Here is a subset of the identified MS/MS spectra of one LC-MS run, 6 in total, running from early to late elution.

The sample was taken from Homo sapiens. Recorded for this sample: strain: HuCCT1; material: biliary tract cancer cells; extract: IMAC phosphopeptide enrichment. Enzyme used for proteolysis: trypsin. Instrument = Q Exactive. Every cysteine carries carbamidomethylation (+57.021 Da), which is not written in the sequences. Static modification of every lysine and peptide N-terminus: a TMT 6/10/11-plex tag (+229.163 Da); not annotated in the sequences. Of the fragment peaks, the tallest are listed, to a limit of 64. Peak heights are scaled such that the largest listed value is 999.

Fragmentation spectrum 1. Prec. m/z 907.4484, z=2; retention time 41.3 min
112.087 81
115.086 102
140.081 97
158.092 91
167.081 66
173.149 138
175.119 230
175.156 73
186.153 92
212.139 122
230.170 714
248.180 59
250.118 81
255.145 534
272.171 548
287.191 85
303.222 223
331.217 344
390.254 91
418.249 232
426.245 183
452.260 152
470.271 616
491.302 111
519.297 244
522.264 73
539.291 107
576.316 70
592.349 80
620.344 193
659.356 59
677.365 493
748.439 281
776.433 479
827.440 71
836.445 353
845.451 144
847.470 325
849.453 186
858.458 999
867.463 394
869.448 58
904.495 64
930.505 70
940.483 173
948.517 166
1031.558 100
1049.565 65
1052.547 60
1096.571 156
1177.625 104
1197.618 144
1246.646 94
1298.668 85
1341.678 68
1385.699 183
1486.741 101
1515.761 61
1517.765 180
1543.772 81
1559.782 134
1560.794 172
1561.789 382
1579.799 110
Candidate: TSTTGVATTQS(+79.97)PTPR (prob. 0.95)
Explained intensity: 69% | Cleavages seen: 13 of 14 | Residues the ladder does not order: P12-T13
Assignments:
112.087 81 imm. R-NH3
115.086 102 ?
140.081 97 ?
158.092 91 y1-NH3
167.081 66 ?
173.149 138 ?
175.119 230 y1
175.156 73 ?
186.153 92 ?
212.139 122 ?
230.170 714 tag ion
248.180 59 ?
250.118 81 ?
255.145 534 y2-NH3
272.171 548 y2
287.191 85 ?
303.222 223 a1
331.217 344 b1
390.254 91 a2
418.249 232 b2
426.245 183 ?
452.260 152 y4-H2O
470.271 616 y4
491.302 111 a3
519.297 244 b3
522.264 73 ?
539.291 107 y5-H3PO4
576.316 70 ?
592.349 80 a4
620.344 193 b4
659.356 59 b5-H2O
677.365 493 b5
748.439 281 a6
776.433 479 b6
827.440 71 ?
836.445 353 ?
845.451 144 ?
847.470 325 b7
849.453 186 ?
858.458 999 parent-H3PO4++
867.463 394 ?
869.448 58 y8-H3PO4
904.495 64 ?
930.505 70 b8-H2O
940.483 173 y9-H3PO4
948.517 166 b8
1031.558 100 b9-H2O
1049.565 65 b9
1052.547 60 ?
1096.571 156 y11-H3PO4
1177.625 104 b10
1197.618 144 y12-H3PO4
1246.646 94 b11-H3PO4
1298.668 85 y13-H3PO4
1341.678 68 ?
1385.699 183 y14-H3PO4
1486.741 101 ?
1515.761 61 ?
1517.765 180 ?
1543.772 81 ?
1559.782 134 ?
1560.794 172 ?
1561.789 382 ?
1579.799 110 ?

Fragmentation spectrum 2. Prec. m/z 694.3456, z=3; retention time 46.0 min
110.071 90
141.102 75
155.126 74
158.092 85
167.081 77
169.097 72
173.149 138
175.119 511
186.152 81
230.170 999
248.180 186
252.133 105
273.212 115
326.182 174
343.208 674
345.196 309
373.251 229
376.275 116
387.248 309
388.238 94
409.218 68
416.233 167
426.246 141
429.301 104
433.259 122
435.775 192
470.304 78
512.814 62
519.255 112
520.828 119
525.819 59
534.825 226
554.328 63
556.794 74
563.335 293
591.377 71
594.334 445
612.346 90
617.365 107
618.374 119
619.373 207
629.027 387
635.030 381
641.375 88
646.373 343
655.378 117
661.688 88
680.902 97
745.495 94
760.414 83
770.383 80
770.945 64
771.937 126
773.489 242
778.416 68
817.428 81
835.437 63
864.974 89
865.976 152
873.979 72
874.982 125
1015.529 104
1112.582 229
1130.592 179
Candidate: DAKPPT(+79.97)GPSPAT(+79.97)PAR (prob. 0.90); else DAKPPTGPS(+79.97)PAT(+79.97)PAR (prob. 0.10)
These differ only in where the modification sits.
Explained intensity: 49% | Cleavages seen: 6 of 14 | Residues the ladder does not order: P5-T12, P13-A14
Assignments (top candidate):
110.071 90 ?
141.102 75 ?
155.126 74 ?
158.092 85 y1-NH3
167.081 77 ?
169.097 72 ?
173.149 138 ?
175.119 511 y1
186.152 81 ?
230.170 999 tag ion
248.180 186 ?
252.133 105 ?
273.212 115 ?
326.182 174 y3-NH3
343.208 674 y3
345.196 309 b1
373.251 229 ?
376.275 116 ?
387.248 309 b3++
388.238 94 a2
409.218 68 ?
416.233 167 b2
426.246 141 y4-H3PO4
429.301 104 ?
433.259 122 ?
435.775 192 b4++
470.304 78 ?
512.814 62 ?
519.255 112 ?
520.828 119 ?
525.819 59 b6-H3PO4++
534.825 226 ?
554.328 63 b7-H3PO4++
556.794 74 ?
563.335 293 ?
591.377 71 ?
594.334 445 y6-H3PO4
612.346 90 ?
617.365 107 ?
618.374 119 ?
619.373 207 ?
629.027 387 ?
635.030 381 ?
641.375 88 ?
646.373 343 b9-H3PO4++
655.378 117 ?
661.688 88 parent-H3PO4+++
680.902 97 ?
745.495 94 a3
760.414 83 ?
770.383 80 ?
770.945 64 ?
771.937 126 ?
773.489 242 b3
778.416 68 y8-H3PO4
817.428 81 ?
835.437 63 y9-H3PO4
864.974 89 ?
865.976 152 ?
873.979 72 ?
874.982 125 ?
1015.529 104 ?
1112.582 229 ?
1130.592 179 b6-H2O

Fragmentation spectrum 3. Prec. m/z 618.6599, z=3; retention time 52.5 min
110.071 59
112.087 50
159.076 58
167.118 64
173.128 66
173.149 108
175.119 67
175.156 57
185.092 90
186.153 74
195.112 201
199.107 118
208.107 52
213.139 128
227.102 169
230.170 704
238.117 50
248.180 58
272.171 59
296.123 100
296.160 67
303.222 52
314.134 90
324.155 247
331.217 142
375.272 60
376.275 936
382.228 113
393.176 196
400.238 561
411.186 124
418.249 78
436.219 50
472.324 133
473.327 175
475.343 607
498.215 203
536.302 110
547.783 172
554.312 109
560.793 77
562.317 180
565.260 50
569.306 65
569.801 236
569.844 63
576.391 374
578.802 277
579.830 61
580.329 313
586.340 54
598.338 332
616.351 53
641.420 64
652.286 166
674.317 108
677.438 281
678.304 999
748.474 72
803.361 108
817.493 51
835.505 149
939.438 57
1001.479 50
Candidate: TS(+79.97)PTPPESATTVK (prob. 0.90); else TSPT(+79.97)PPESATTVK (prob. 0.05)
These differ only in where the modification sits.
Explained intensity: 63% | Cleavages seen: 9 of 12 | Residues the ladder does not order: P3-T4, P5-E7
Assignments (top candidate):
110.071 59 ?
112.087 50 ?
159.076 58 internal SA
167.118 64 internal PP-CO
173.128 66 ?
173.149 108 ?
175.119 67 ?
175.156 57 ?
185.092 90 ?
186.153 74 ?
195.112 201 internal PP
199.107 118 internal PT
208.107 52 ?
213.139 128 ?
227.102 169 internal PE
230.170 704 tag ion
238.117 50 ?
248.180 58 ?
272.171 59 ?
296.123 100 internal PES-H2O
296.160 67 internal PTP
303.222 52 a1
314.134 90 internal PES
324.155 247 internal PPE
331.217 142 b1
375.272 60 ?
376.275 936 y1
382.228 113 ?
393.176 196 ?
400.238 561 b2-H3PO4
411.186 124 internal PPES
418.249 78 ?
436.219 50 ?
472.324 133 ?
473.327 175 ?
475.343 607 y2
498.215 203 b2
536.302 110 ?
547.783 172 ?
554.312 109 ?
560.793 77 ?
562.317 180 ?
565.260 50 ?
569.306 65 ?
569.801 236 ?
569.844 63 ?
576.391 374 y3
578.802 277 ?
579.830 61 y9++
580.329 313 ?
586.340 54 ?
598.338 332 b4-H3PO4
616.351 53 ?
641.420 64 ?
652.286 166 ?
674.317 108 ?
677.438 281 y4
678.304 999 b4-H2O
748.474 72 y5
803.361 108 ?
817.493 51 y6-H2O
835.505 149 y6
939.438 57 ?
1001.479 50 ?

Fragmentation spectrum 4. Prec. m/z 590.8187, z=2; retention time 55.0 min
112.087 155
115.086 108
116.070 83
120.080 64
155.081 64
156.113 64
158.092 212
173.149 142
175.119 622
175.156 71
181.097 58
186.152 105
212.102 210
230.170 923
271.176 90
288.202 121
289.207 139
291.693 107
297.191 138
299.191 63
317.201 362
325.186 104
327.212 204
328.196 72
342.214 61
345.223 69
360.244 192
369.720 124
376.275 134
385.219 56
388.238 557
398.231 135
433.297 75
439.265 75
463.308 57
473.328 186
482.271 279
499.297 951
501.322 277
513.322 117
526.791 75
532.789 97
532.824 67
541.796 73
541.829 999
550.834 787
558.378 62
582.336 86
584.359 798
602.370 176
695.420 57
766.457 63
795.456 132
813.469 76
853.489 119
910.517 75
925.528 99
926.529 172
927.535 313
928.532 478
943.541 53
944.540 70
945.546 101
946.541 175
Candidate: SAIT(+79.97)PGGLR (prob. 0.99)
Explained intensity: 62% | Cleavages seen: 7 of 8 | Residues the ladder does not order: P5-G6
Assignments:
112.087 155 imm. R-NH3
115.086 108 ?
116.070 83 ?
120.080 64 ?
155.081 64 internal PG
156.113 64 ?
158.092 212 y1-NH3
173.149 142 ?
175.119 622 y1
175.156 71 ?
181.097 58 ?
186.152 105 ?
212.102 210 internal PGG
230.170 923 tag ion
271.176 90 y2-NH3
288.202 121 y2
289.207 139 a1
291.693 107 ?
297.191 138 ?
299.191 63 ?
317.201 362 b1
325.186 104 internal PGGL
327.212 204 y3-H2O
328.196 72 y3-NH3
342.214 61 ?
345.223 69 y3
360.244 192 a2
369.720 124 ?
376.275 134 ?
385.219 56 y4-NH3
388.238 557 b2
398.231 135 ?
433.297 75 ?
439.265 75 ?
463.308 57 ?
473.328 186 a3
482.271 279 y5-NH3
499.297 951 y5
501.322 277 b3
513.322 117 ?
526.791 75 ?
532.789 97 ?
532.824 67 ?
541.796 73 ?
541.829 999 parent-H3PO4++
550.834 787 ?
558.378 62 ?
582.336 86 y6-H3PO4
584.359 798 b4-H3PO4
602.370 176 ?
695.420 57 y7-H3PO4
766.457 63 y8-H3PO4
795.456 132 b7-H3PO4
813.469 76 ?
853.489 119 ?
910.517 75 ?
925.528 99 ?
926.529 172 ?
927.535 313 ?
928.532 478 ?
943.541 53 ?
944.540 70 ?
945.546 101 ?
946.541 175 ?

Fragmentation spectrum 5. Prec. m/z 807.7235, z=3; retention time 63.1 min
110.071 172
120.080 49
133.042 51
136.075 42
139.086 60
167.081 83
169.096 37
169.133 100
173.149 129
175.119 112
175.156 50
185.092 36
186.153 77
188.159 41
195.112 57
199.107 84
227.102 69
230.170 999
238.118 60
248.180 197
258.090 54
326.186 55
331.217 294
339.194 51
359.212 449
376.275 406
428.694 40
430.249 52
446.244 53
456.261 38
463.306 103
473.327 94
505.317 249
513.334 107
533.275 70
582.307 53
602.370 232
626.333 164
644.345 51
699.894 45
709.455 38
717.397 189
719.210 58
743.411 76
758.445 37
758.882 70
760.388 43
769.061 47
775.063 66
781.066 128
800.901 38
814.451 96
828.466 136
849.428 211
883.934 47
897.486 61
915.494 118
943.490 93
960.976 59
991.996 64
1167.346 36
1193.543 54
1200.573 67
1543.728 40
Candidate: EPTS(+79.97)PPFRPCPEPDEK (prob. 0.95)
Explained intensity: 48% | Cleavages seen: 9 of 15 | Residues the ladder does not order: T3-S4, P6-R8, P9-C10, P11-E12, P13-D14
Assignments:
110.071 172 ?
120.080 49 imm. F
133.042 51 imm. C(cam)
136.075 42 ?
139.086 60 ?
167.081 83 ?
169.096 37 ?
169.133 100 ?
173.149 129 ?
175.119 112 ?
175.156 50 ?
185.092 36 ?
186.153 77 ?
188.159 41 ?
195.112 57 ?
199.107 84 ?
227.102 69 ?
230.170 999 tag ion
238.118 60 ?
248.180 197 ?
258.090 54 ?
326.186 55 ?
331.217 294 a1
339.194 51 ?
359.212 449 b1
376.275 406 y1
428.694 40 ?
430.249 52 ?
446.244 53 ?
456.261 38 b2
463.306 103 ?
473.327 94 ?
505.317 249 y2
513.334 107 ?
533.275 70 ?
582.307 53 ?
602.370 232 ?
626.333 164 b4-H3PO4
644.345 51 ?
699.894 45 ?
709.455 38 ?
717.397 189 y4
719.210 58 ?
743.411 76 ?
758.445 37 ?
758.882 70 ?
760.388 43 ?
769.061 47 ?
775.063 66 parent-H3PO4+++
781.066 128 ?
800.901 38 y11++
814.451 96 ?
828.466 136 ?
849.428 211 y12++
883.934 47 y13-H3PO4++
897.486 61 ?
915.494 118 ?
943.490 93 y6
960.976 59 ?
991.996 64 ?
1167.346 36 ?
1193.543 54 ?
1200.573 67 y8
1543.728 40 ?

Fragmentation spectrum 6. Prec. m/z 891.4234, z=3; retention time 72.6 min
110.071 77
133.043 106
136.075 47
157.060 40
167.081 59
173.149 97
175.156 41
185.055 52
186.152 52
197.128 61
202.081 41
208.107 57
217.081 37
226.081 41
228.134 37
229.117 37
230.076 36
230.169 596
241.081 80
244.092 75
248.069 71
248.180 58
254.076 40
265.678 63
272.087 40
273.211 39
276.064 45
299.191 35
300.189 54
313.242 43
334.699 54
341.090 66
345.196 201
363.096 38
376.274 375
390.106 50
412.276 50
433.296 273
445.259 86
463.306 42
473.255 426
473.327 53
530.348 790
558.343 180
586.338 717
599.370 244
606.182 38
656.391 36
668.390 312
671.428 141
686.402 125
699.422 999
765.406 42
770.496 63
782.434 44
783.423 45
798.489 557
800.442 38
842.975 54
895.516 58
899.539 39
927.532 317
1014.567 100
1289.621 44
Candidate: DQLLVESCDNEELNSS(+79.97)PGK (prob. 0.98)
Explained intensity: 80% | Cleavages seen: 11 of 18 | Residues the ladder does not order: C8-D9, N10-S16
Assignments:
110.071 77 ?
133.043 106 imm. C(cam)
136.075 47 ?
157.060 40 ?
167.081 59 ?
173.149 97 ?
175.156 41 ?
185.055 52 ?
186.152 52 ?
197.128 61 ?
202.081 41 internal NS
208.107 57 ?
217.081 37 internal ES
226.081 41 internal NE-H2O
228.134 37 internal LN
229.117 37 internal VE
230.076 36 internal DN
230.169 596 tag ion
241.081 80 ?
244.092 75 internal NE
248.069 71 internal SC
248.180 58 ?
254.076 40 ?
265.678 63 y3++
272.087 40 ?
273.211 39 ?
276.064 45 internal CD
299.191 35 ?
300.189 54 y4-H3PO4++
313.242 43 ?
334.699 54 ?
341.090 66 ?
345.196 201 b1
363.096 38 internal SCD
376.274 375 y1
390.106 50 internal CDN
412.276 50 ?
433.296 273 y2
445.259 86 a2
463.306 42 ?
473.255 426 b2
473.327 53 ?
530.348 790 y3
558.343 180 a3
586.338 717 b3
599.370 244 y4-H3PO4
606.182 38 ?
656.391 36 ?
668.390 312 ?
671.428 141 a4
686.402 125 y5-H3PO4
699.422 999 b4
765.406 42 ?
770.496 63 a5
782.434 44 ?
783.423 45 ?
798.489 557 b5
800.442 38 y6-H3PO4
842.975 54 ?
895.516 58 ?
899.539 39 a6
927.532 317 b6
1014.567 100 b7
1289.621 44 b9